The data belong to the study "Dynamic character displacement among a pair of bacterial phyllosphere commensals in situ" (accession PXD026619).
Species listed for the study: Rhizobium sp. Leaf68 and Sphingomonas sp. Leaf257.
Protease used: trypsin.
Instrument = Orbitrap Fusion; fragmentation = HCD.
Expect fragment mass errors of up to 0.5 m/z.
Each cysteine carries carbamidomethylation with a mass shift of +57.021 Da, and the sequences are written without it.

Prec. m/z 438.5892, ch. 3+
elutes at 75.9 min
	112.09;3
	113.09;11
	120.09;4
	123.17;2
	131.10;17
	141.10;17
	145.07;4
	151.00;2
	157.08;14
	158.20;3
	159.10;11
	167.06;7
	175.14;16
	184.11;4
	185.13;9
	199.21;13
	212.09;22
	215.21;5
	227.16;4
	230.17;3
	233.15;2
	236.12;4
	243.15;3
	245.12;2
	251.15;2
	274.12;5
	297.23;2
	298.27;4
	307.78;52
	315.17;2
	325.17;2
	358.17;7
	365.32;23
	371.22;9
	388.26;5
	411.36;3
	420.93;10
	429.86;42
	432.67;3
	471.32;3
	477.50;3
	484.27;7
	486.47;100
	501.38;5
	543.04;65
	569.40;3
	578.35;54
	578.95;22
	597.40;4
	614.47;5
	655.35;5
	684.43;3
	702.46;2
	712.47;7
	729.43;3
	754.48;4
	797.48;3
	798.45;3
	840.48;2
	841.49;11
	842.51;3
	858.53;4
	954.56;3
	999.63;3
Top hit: GTALIEDIIGRR
Match probability: 0.99
Mods: none
Theoretical neutral mass: 1312.7463 Da
Precursor mass error: -0.4 ppm
Explained intensity: 73%
Backbone bonds with an ion: 9 of 11
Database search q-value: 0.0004
Peak assignments: 131.10: a2, 141.10: b2-H2O, 157.08: y1-H2O, 159.10: b2, 175.14: y1, 212.09: b3-H2O, 230.17: b3, 307.78: y5^2+, 325.17: b4-H2O, 365.32: y6^2+, 371.22: y3-NH3, 388.26: y3, 420.93: y7-H2O^2+, 429.86: y7^2+, 486.47: y8^2+, 501.38: y4, 543.04: y9^2+, 578.35: y10^2+, 597.40: y5-NH3, 614.47: y5, 729.43: y6, 841.49: y7-NH3, 842.51: y7-NH3 isotope, 858.53: y7